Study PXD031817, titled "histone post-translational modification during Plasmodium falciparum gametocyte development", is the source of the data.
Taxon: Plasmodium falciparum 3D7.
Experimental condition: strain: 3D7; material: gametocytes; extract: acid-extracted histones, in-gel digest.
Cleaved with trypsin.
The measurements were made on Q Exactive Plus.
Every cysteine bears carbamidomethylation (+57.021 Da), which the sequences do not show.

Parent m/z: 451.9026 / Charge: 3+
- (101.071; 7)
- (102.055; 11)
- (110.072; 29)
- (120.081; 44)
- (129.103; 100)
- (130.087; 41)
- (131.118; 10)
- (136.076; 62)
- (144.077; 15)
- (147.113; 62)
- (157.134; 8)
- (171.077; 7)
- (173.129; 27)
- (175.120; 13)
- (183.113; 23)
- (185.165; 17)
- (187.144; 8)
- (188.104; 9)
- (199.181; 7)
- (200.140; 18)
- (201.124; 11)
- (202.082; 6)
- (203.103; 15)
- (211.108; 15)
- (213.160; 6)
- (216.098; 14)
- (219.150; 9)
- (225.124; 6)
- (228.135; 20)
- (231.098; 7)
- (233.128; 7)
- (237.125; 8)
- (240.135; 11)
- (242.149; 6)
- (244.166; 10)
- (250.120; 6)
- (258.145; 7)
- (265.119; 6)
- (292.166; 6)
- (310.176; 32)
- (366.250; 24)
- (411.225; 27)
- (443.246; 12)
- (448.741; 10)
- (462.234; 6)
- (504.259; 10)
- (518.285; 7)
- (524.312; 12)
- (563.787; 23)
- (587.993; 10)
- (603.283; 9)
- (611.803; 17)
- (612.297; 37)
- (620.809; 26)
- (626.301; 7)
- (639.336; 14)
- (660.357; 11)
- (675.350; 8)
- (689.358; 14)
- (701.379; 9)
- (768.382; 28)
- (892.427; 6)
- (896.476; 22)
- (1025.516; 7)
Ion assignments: immonium E at 102.055 | y1-H2O at 129.103 | y1-NH3 at 130.087 | immonium Y at 136.076 | y1 at 147.113 | internal-NT-CO at 188.104 | a2 at 200.140 | internal-TE-CO at 203.103 | b2-NH3 at 211.108 | internal-NT at 216.098 | b2 at 228.135 | internal-TE at 231.098 | internal-TY-CO at 237.125 | internal-EK-H2O at 240.135 | internal-EK at 258.145 | internal-TY at 265.119 | y2-H2O at 292.166 | y2 at 310.176 | y3 at 411.225 | y7++ at 448.741 | y8-H2O++ at 504.259 | y4 at 524.312 | y9++ at 563.787 | y10-H2O++ at 611.803 | y10-NH3++ at 612.297 | y10++ at 620.809 | y5 at 639.336 | y6 at 768.382 | y7 at 896.476 | y8 at 1025.516
Putative peptide: LNTEKEDITYK, probability 99%
Monoisotopic mass: 1352.6824 Da
Mass error: +2.7 ppm
Share of listed intensity explained: 62%
Backbone bonds with an ion: 10 of 10
Protein match: Dynein intermediate light chain, putative (PF3D7_0906400, Q8I385)
Protein positions: 216-226
Organism: Plasmodium falciparum